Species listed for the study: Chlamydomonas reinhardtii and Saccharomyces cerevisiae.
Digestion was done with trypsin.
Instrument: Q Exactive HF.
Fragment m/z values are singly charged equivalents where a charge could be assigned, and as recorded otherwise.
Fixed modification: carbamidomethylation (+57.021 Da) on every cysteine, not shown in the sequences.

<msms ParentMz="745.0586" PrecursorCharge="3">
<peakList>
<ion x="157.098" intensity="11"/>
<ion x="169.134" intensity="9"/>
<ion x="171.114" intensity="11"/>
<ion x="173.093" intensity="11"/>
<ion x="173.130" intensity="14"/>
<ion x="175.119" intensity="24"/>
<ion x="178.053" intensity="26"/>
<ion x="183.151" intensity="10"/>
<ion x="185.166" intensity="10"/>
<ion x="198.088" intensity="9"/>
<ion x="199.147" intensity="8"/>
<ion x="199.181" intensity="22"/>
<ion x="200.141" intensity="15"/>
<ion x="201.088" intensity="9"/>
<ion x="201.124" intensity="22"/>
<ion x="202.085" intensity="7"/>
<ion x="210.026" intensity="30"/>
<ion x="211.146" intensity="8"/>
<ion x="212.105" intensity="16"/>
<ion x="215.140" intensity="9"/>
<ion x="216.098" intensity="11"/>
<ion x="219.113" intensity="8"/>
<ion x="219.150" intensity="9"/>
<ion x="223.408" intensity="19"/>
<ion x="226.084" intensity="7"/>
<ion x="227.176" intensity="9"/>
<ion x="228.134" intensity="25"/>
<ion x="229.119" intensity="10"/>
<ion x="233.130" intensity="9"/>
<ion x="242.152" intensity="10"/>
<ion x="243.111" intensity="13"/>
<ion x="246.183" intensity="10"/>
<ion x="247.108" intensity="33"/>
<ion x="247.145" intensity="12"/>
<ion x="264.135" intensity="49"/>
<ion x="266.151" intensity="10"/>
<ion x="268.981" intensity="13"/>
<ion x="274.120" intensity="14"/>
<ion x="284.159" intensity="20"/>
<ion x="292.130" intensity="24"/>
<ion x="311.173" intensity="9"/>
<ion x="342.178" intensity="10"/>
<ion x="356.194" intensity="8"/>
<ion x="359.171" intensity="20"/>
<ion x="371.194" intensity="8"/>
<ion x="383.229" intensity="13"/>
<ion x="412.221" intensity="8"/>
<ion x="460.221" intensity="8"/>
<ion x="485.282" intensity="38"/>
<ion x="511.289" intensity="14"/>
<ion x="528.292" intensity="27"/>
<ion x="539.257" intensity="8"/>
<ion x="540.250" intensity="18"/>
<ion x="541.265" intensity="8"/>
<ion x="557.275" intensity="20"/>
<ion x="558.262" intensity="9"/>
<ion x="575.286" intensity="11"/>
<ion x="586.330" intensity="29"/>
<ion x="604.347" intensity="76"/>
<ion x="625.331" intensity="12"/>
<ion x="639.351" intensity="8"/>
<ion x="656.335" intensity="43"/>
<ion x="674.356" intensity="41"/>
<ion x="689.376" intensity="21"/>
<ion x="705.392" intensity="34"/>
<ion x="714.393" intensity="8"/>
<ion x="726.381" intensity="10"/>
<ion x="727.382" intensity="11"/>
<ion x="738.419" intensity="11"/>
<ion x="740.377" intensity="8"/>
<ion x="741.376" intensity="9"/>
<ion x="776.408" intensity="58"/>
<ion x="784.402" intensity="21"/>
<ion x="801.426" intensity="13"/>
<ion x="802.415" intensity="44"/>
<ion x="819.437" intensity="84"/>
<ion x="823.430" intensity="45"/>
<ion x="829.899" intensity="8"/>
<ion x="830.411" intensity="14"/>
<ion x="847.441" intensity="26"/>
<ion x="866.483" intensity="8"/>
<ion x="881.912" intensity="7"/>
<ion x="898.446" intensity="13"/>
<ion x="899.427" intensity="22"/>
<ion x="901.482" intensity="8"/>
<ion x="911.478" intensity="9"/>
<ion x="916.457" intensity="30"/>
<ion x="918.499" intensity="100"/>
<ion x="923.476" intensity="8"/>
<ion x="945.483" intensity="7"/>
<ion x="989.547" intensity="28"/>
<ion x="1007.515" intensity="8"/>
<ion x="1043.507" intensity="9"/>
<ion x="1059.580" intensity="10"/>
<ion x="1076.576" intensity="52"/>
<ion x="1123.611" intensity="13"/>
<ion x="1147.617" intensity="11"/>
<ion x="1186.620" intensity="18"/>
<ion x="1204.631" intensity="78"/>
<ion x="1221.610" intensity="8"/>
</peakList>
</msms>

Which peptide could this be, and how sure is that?
1. QYPSVVQNLGASAVNTPNFVK (near certain, 99%)

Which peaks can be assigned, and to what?
y2 at 246.183, y5 at 604.347, y6 at 705.392, y7 at 819.437, y8 at 918.499, y9 at 989.547, y10 at 1076.576, y11 at 1147.617, y12 at 1204.631, b2 at 292.130, b5 at 575.286, b6 at 674.356, b7 at 802.415, b8 at 916.457, y7-H2O at 801.426, y8-NH3 at 901.482, y12-H2O at 1186.620, b2-H2O at 274.120, b5-H2O at 557.275, b5-NH3 at 558.262, b6-H2O at 656.335, b7-H2O at 784.402, b8-H2O at 898.446, b8-NH3 at 899.427, a2 at 264.135, int(LG) at 171.114, int(NT-H2O) at 198.088, int(VV) at 199.147, int(VQ-CO) at 200.141, int(PN) at 212.105, int(NT) at 216.098, int(FV-CO) at 219.150, int(VQ) at 228.134, int(LGA) at 242.152, int(QN) at 243.111, int(FV) at 247.145, int(PSV-H2O) at 266.151, int(PSV) at 284.159, int(VQN) at 342.178, int(QNL) at 356.194, int(PNF) at 359.171, int(PSVV) at 383.229, int(VNTP) at 412.221, int(TPNF) at 460.221, int(PSVVQ) at 511.289, int(PSVVQN) at 625.331

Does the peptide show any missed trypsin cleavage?
It has none.